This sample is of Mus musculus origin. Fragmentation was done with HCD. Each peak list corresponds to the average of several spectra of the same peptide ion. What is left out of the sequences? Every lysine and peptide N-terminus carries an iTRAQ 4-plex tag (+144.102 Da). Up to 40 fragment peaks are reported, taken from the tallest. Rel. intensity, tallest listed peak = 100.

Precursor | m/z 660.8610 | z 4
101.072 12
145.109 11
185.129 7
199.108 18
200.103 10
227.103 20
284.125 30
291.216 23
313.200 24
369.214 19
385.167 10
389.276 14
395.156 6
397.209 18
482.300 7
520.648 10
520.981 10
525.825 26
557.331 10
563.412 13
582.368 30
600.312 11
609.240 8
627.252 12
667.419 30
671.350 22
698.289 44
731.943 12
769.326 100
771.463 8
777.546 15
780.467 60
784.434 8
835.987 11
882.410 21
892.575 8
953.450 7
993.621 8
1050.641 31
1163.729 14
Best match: S(+79.97)VSEAALAQPEGLLGTDTLKK [very likely]; or SVS(+79.97)EAALAQPEGLLGTDTLKK [long shot]
Modified residues: phosphorylation on S1
Elemental formula: C104[13C]9H195N27[15N]3O39P
Monoisotopic mass: 2639.4148 Da
Matched intensity: 93%
Backbone bonds with an ion: 15 of 20
Peak identities for the first candidate: {"101.072": "Imm-Q", "145.109": "tag ion", "185.129": "internal AL", "199.108": "internal PE-CO", "200.103": "internal AQ", "227.103": "internal PE", "284.125": "internal PEG", "291.216": "y1", "313.200": "b2-H3PO4", "389.276": "y4++", "397.209": "internal PEGL", "520.648": "y12+++", "520.981": "y12+++ isotope", "525.825": "y7++", "563.412": "y2", "582.368": "y8++", "600.312": "b5-H3PO4", "609.240": "b4-H2O", "627.252": "b4", "667.419": "y10++", "671.350": "b6-H3PO4", "698.289": "b5", "731.943": "y11++", "769.326": "b6", "771.463": "y12-H2O++", "777.546": "y4", "780.467": "y12++", "784.434": "b7-H3PO4", "835.987": "y13-NH3++", "882.410": "b7", "892.575": "y5", "953.450": "b8", "993.621": "y6", "1050.641": "y7", "1163.729": "y8"}